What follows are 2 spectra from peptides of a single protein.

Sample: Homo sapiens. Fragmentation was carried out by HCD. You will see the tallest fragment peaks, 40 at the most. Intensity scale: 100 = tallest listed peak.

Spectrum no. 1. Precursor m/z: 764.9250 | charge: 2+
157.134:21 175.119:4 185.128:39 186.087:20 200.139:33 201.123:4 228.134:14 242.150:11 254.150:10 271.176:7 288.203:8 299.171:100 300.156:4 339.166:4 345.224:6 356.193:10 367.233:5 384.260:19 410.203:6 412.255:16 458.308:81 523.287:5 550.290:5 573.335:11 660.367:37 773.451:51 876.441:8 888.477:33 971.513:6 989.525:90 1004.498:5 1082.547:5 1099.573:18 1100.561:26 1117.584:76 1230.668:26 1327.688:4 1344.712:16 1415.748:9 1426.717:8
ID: IANLQTDLSDGLRL
Match confidence: confident
Lower-ranked matches: none close
Annotated peaks: 299.171 = b3+, 989.525 = y9+, 458.308 = y4+, 1117.584 = y10+, 773.451 = y7+, 185.128 = b2+, 660.367 = y6+, 888.477 = y8+, 200.139 = int. NL-CO, 1230.668 = y11+, 1100.561 = y10-NH3+, 157.134 = a2+, 186.087 = int. AN, 384.260 = y3-NH3+, 1099.573 = y10-H2O+, 1344.712 = y12+, 412.255 = b4+, 228.134 = int. NL, 573.335 = y5+, 242.150 = int. LQ, 356.193 = int. NLQ, 1415.748 = y13+, 288.203 = y2+, 271.176 = a3+, 971.513 = y9-H2O+, 550.290 = y10-H2O++, 523.287 = b5-NH3+, 1327.688 = y12-NH3+, 201.123 = int. LS

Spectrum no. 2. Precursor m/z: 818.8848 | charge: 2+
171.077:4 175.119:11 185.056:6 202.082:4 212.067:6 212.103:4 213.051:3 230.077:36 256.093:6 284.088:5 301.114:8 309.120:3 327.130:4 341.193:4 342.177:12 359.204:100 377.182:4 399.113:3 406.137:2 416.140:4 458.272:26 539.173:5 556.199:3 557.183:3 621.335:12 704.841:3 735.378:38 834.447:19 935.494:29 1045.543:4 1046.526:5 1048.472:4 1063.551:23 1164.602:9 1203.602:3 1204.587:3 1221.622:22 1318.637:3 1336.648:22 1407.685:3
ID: DNADGTQTVNYVPSR
Match confidence: confident
Lower-ranked matches: none close
Annotated peaks: 359.204 = y3+, 735.378 = y6+, 230.077 = b2+, 935.494 = y8+, 458.272 = y4+, 1063.551 = y9+, 1221.622 = y11+, 1336.648 = y12+, 834.447 = y7+, 621.335 = y5+, 342.177 = y3-NH3+, 175.119 = y1+, 1164.602 = y10+, 301.114 = b3+, 212.067 = b2-H2O+, 284.088 = b3-NH3+, 1046.526 = y9-NH3+, 341.193 = y3-H2O+, 416.140 = b4+, 202.082 = a2+, 377.182 = int. VNY, 1045.543 = y9-H2O+, 1407.685 = y13+, 213.051 = b2-NH3+, 556.199 = b6-H2O+, 399.113 = b4-NH3+, 1318.637 = y12-H2O+, 1204.587 = y11-NH3+, 1203.602 = y11-H2O+, 557.183 = b6-NH3+

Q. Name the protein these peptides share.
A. Filamin-A (FLNA, P21333).